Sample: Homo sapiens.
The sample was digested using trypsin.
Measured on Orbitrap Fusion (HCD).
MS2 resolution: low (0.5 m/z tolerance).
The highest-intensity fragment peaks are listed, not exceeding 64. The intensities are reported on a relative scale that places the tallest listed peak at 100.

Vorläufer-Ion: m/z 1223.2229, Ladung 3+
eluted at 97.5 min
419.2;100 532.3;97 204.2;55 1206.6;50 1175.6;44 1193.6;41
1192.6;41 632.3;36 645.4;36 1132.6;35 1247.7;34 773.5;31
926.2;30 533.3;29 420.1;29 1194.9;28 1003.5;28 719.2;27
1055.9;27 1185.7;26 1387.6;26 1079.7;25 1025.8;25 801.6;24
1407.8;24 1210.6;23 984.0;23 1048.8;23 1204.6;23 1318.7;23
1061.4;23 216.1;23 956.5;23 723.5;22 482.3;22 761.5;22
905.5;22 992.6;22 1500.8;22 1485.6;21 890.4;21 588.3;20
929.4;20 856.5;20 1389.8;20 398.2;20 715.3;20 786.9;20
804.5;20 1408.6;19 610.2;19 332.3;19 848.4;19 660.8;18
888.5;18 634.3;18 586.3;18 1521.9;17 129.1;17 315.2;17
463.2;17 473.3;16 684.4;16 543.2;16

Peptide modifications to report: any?
Yes, the following: phosphorylation on S21.

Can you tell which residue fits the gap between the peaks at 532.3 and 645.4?
The match is leucine or isoleucine (L/I): gap 113.1, residue mass 113.1.

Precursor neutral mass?
3666.647 Da, obtained as 3 × (m/z − 1.00728).

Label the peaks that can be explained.
204.2,y2 +GK
332.3,y3 +Q
419.2,y4 +S
532.3,y5 +L
645.4,y6 +I
773.5,y7 +Q
888.5,y8 +D
1003.5,y9 +D
1132.6,y10 +E
1247.7,y11 +D
1318.7,y12 +A
1485.6,y13 +S[Phospho]
1194.9,y21++
632.3,b5
848.4,b7 +SE
905.5,b8 +G
992.6,b9 +S
1079.7,b10 +S
1192.6,b11 +I
1407.8,b13 +SQ
804.5,b15++ +LS
1175.6,b21++
129.1,y1-H2O
315.2,y3-NH3
1387.6,y13-H3PO4
1500.8,y14-H3PO4
1025.8,y19-H3PO4++
1061.4,b10-H2O
1389.8,b13-H2O
420.1,y4 13C
533.3,y5 13C
1408.6,b13 13C

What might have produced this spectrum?
KFQDLSEGSSISQLSFAEDIS[Phospho]ADEDDQILSQGK 85%; KFQDLSEGSSISQLS[Phospho]FAEDISADEDDQILSQGK 5%
Localization is not certain.

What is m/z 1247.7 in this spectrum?
What appears at m/z 1247.7 is y11, namely the last 11 residues (DEDDQILSQGK), charge 1+.

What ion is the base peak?
It is y4 at m/z 419.2: the last 4 residues (SQGK), charge 1+.

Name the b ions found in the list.
b5, b7, b8, b9, b10, b11, b13, b15 and b21.

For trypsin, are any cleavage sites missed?
1: after K1.